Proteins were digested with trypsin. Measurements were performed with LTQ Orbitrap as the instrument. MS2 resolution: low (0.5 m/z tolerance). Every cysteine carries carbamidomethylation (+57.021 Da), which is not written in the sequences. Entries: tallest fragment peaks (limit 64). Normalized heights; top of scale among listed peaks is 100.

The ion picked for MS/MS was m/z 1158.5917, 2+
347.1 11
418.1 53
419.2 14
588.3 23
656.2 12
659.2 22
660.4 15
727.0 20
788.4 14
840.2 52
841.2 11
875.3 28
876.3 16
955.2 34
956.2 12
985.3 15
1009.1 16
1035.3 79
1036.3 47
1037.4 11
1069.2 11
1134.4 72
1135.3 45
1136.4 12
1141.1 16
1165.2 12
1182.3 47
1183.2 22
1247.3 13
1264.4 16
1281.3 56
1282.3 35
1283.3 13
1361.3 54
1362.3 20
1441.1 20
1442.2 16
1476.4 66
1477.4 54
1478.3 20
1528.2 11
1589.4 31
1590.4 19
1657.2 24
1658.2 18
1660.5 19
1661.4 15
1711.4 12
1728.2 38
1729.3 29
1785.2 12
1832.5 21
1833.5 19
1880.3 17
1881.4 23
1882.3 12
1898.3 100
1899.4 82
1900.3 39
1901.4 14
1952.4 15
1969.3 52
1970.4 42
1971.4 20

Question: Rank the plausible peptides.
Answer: VAELAGDAIDNIVCSEAGLALSK (prob. 99%)

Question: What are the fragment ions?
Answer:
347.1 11 y3
418.1 53 y4
419.2 14 y4 13C
588.3 23 y6
656.2 12 b7
659.2 22 y7
660.4 15 ?
727.0 20 b8
788.4 14 y8
840.2 52 b9
841.2 11 b9 13C
875.3 28 y9
876.3 16 y9 13C
955.2 34 b10
956.2 12 b10 13C
985.3 15 ?
1009.1 16 y20^2
1035.3 79 y10
1036.3 47 y10 13C
1037.4 11 ?
1069.2 11 b11
1134.4 72 y11
1135.3 45 y11 13C
1136.4 12 ?
1141.1 16 ?
1165.2 12 ?
1182.3 47 b12
1183.2 22 b12 13C
1247.3 13 y12
1264.4 16 b13-NH3
1281.3 56 b13
1282.3 35 b13 13C
1283.3 13 ?
1361.3 54 y13
1362.3 20 y13 13C
1441.1 20 ?
1442.2 16 ?
1476.4 66 y14
1477.4 54 y14 13C
1478.3 20 ?
1528.2 11 ?
1589.4 31 y15
1590.4 19 y15 13C
1657.2 24 ?
1658.2 18 ?
1660.5 19 y16
1661.4 15 y16 13C
1711.4 12 ?
1728.2 38 ?
1729.3 29 ?
1785.2 12 ?
1832.5 21 y18
1833.5 19 y18 13C
1880.3 17 ?
1881.4 23 ?
1882.3 12 ?
1898.3 100 ?
1899.4 82 ?
1900.3 39 ?
1901.4 14 ?
1952.4 15 ?
1969.3 52 ?
1970.4 42 ?
1971.4 20 ?